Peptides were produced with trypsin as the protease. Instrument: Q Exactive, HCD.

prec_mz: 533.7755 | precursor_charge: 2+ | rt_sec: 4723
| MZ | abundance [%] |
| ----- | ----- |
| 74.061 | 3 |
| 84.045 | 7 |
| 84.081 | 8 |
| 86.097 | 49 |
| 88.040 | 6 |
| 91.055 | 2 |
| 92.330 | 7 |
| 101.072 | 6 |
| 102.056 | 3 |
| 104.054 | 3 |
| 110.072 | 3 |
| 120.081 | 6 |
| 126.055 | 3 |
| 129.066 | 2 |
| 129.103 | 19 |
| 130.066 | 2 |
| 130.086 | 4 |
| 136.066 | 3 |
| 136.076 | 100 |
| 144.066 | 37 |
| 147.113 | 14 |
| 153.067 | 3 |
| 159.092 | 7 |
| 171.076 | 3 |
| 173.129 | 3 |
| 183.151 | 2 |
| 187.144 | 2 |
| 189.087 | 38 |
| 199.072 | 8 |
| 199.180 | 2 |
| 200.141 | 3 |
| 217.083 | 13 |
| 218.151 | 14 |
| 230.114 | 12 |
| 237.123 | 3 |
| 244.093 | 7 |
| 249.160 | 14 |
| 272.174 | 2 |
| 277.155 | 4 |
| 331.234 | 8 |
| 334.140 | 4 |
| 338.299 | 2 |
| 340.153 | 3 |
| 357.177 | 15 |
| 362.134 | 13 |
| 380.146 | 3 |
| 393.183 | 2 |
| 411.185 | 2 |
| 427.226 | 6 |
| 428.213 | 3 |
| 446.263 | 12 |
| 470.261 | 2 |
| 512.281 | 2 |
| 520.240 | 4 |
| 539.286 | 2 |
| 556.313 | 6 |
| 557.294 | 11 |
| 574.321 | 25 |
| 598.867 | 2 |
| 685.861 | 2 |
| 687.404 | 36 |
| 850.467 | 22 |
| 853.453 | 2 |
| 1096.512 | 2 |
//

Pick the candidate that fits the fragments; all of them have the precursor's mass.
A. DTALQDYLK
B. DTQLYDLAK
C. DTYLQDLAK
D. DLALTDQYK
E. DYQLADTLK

C, i.e. DTYLQDLAK.

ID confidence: 99%
Fragment ions: immonium Y (136.076) | immonium L/I (86.097) | a2 (189.087) | y6 (687.404) | y5 (574.321) | y7 (850.467) | y1-H2O (129.103) | int(LQD) (357.177) | y1 (147.113) | y2 (218.151) | int(YL-CO) (249.160) | b2 (217.083) | b3-H2O (362.134) | y4 (446.263) | y5-NH3 (557.294) | immonium K-NH3 (84.081) | b2-H2O (199.072) | y3 (331.234) | immonium Q-NH3 (84.045) | int(QD) (244.093) | y5-H2O (556.313) | a1 (88.040) | immonium Q (101.072) | y1-NH3 (130.086) | int(YL) (277.155) | int(YLQD) (520.240) | int(QDLA) (428.213) | b3 (380.146) | immonium T (74.061) | y2-H2O (200.141) | int(LQDL) (470.261)